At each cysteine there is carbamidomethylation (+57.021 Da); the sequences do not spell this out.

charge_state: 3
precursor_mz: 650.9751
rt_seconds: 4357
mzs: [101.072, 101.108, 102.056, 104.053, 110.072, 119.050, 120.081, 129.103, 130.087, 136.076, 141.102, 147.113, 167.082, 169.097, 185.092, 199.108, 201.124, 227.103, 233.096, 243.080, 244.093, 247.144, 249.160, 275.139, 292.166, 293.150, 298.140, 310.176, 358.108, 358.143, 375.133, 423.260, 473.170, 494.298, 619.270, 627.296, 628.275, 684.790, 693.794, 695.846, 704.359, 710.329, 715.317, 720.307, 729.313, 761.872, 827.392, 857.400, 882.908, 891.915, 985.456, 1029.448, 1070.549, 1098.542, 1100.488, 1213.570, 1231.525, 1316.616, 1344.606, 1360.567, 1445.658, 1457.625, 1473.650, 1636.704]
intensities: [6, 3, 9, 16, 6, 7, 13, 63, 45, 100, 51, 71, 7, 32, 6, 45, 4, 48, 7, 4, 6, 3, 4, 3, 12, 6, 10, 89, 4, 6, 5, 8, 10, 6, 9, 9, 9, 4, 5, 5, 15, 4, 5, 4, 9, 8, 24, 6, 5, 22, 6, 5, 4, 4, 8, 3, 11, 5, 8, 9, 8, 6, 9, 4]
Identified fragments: y1 147.113, y2 310.176, y3 423.260, y4 494.298, y11++ 704.359, y12++ 761.872, y13++ 827.392, y14++ 891.915, y15+++ 627.296, b2 169.097, b3 298.140, b12 1457.625, b12++ 729.313, y1-H2O 129.103, y1-NH3 130.087, y2-H2O 292.166, y2-NH3 293.150, y11-NH3++ 695.846, y14-H2O++ 882.908, b12-H2O++ 720.307, a2 141.102, int PE-CO 199.108, int PE 227.103, int TM 233.096, int DQ 244.093, int PEM 358.143, int MDQ 375.133, int PEMD 473.170, Q immonium 101.072, K immonium 101.108, E immonium 102.056, M immonium 104.053, F immonium 120.081, Y immonium 136.076
Suggested sequence: APEMDQFYRSTMAIYK [99%]
Molecular formula: C87H131N21O26S2
Monoisotopic mass: 1949.9016 Da
Intensity explained: 82%
Protein match: BAR/IMD domain-containing adapter protein 2-like 2 (Baiap2l2, Q80Y61)
Residues: 2-17
Taxon: Mus musculus
Measured neutral mass: 1949.903 Da

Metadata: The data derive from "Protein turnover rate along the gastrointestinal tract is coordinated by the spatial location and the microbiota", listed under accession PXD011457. The sample was taken from Mus musculus. Sample conditions: fraction: SAX fraction pH 3. Digestion of the proteins employed trypsin. Precursors were fragmented using HCD.